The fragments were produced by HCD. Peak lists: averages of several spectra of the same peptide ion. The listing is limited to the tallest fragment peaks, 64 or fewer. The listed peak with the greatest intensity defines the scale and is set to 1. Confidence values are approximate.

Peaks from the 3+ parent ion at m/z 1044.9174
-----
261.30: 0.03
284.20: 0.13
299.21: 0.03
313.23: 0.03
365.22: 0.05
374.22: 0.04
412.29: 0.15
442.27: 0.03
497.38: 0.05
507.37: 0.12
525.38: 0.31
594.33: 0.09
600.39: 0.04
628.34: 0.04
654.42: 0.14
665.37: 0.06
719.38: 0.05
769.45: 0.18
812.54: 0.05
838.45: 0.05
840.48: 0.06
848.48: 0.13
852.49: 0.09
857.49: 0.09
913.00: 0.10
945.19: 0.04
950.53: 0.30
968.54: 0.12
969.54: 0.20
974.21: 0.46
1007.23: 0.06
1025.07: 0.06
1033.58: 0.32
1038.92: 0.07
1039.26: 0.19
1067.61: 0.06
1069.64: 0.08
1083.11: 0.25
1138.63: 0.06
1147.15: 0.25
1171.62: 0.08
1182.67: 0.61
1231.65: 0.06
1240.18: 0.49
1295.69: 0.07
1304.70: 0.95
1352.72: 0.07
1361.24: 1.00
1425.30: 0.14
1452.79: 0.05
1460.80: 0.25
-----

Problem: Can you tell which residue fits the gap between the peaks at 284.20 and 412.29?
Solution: It works out to 128.09, which fits lysine (K) (residue mass 128.09).

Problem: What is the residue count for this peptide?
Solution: Its length is 27 residues.

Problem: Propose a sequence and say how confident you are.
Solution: LVAKLEDAQVQLENNRLEQELVLLAQR, probability 99%

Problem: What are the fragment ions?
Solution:
| m/z | ion |
|---|---|
| 374.22 | y3 |
| 600.39 | y5 |
| 812.54 | y7 |
| 1069.64 | y9 |
| 848.48 | y14^2 |
| 913.00 | y15^2 |
| 969.54 | y16^2 |
| 1033.58 | y17^2 |
| 1083.11 | y18^2 |
| 1147.15 | y19^2 |
| 1182.67 | y20^2 |
| 1240.18 | y21^2 |
| 1304.70 | y22^2 |
| 1361.24 | y23^2 |
| 1425.30 | y24^2 |
| 1460.80 | y25^2 |
| 974.21 | y25^3 |
| 1007.23 | y26^3 |
| 284.20 | b3 |
| 412.29 | b4 |
| 525.38 | b5 |
| 654.42 | b6 |
| 769.45 | b7 |
| 840.48 | b8 |
| 968.54 | b9 |
| 1067.61 | b10 |
| 1025.07 | y17-NH3^2 |
| 1138.63 | y19-NH3^2 |
| 1231.65 | y21-NH3^2 |
| 1295.69 | y22-H2O^2 |
| 1352.72 | y23-NH3^2 |
| 507.37 | b5-H2O |
| 950.53 | b9-H2O |
| 497.38 | a5 |
| 1038.92 | prec-H2O^3 |
| 1039.26 | prec-NH3^3 |
| 299.21 | VAK internal |
| 313.23 | AKL internal |
| 442.27 | AKLE internal |